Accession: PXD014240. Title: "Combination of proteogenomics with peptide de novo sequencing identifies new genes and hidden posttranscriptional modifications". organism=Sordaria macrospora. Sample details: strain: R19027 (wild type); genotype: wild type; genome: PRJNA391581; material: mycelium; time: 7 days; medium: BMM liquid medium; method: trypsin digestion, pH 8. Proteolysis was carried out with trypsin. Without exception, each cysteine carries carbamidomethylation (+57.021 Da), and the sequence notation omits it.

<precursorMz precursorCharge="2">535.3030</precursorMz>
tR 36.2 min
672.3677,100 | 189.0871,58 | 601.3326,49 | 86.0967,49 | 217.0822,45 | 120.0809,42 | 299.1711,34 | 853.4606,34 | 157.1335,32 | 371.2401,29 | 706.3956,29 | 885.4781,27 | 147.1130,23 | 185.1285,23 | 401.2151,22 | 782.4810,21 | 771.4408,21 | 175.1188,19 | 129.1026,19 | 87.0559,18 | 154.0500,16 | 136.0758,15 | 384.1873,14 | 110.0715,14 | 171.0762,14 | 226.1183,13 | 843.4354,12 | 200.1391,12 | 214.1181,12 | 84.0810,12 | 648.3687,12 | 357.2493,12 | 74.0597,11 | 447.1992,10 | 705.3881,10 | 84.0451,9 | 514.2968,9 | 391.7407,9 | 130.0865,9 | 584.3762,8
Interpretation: ALNVASIPER (very high, 99%)
Formula: C46H80N14O15; Monoisotopic mass: 1068.5928 Da; Precursor error: -1.2 ppm; Share of listed intensity explained: 47%; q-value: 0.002; Neutral mass: 1068.591 Da; Stretches of unproven order: A1-L2, P8-E9
Fragment assignments: y6 672.3677, y5 601.3326, Imm-L/I 86.0967, b3 299.1711, a2 157.1335, y8 885.4781, b2 185.1285, y3 401.2151, y7 771.4408, y1 175.1188, Imm-N 87.0559, y3-NH3 384.1873, internal NV 214.1181, Imm-E-H2O 84.0451, y4 514.2968